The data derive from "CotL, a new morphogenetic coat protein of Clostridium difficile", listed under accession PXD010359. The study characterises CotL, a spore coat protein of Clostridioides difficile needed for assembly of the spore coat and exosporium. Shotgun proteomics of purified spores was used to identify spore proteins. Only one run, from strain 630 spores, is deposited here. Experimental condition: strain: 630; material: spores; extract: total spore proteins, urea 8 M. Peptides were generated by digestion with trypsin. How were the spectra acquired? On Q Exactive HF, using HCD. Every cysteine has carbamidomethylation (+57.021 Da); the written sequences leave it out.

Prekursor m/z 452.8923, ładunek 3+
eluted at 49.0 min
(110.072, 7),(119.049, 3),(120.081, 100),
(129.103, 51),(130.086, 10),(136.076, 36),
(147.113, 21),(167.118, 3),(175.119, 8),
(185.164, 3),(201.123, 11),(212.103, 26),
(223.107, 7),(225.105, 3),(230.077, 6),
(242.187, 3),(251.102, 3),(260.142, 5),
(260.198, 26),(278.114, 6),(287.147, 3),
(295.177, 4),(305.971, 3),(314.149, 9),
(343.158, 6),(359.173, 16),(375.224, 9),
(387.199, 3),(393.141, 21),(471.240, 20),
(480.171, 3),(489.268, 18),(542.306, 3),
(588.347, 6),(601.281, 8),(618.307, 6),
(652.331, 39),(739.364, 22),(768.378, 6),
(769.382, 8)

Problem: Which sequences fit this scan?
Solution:
1. KMPNFSYNDLK: very high

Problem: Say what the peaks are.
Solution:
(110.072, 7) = ?,(119.049, 3) = ?,(120.081, 100) = imm. F,
(129.103, 51) = y(1)-H2O,(130.086, 10) = y(1)-NH3,(136.076, 36) = imm. Y,
(147.113, 21) = y(1),(167.118, 3) = ?,(175.119, 8) = ?,
(185.164, 3) = ?,(201.123, 11) = ?,(212.103, 26) = PN internal,
(223.107, 7) = SY-CO internal,(225.105, 3) = ?,(230.077, 6) = ND internal,
(242.187, 3) = y(2)-H2O,(251.102, 3) = SY internal,(260.142, 5) = b(2),
(260.198, 26) = y(2),(278.114, 6) = YN internal,(287.147, 3) = ?,
(295.177, 4) = ?,(305.971, 3) = ?,(314.149, 9) = ?,
(343.158, 6) = ?,(359.173, 16) = PNF internal,(375.224, 9) = y(3),
(387.199, 3) = ?,(393.141, 21) = YND internal,(471.240, 20) = b(4),
(480.171, 3) = SYND internal,(489.268, 18) = y(4),(542.306, 3) = ?,
(588.347, 6) = ?,(601.281, 8) = b(5)-NH3,(618.307, 6) = b(5),
(652.331, 39) = y(5),(739.364, 22) = y(6),(768.378, 6) = ?,
(769.382, 8) = ?

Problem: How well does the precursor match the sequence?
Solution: Taking 452.8921 as the calculated m/z, the error equals +0.5 ppm.

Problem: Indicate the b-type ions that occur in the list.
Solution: b2, b4 and b5.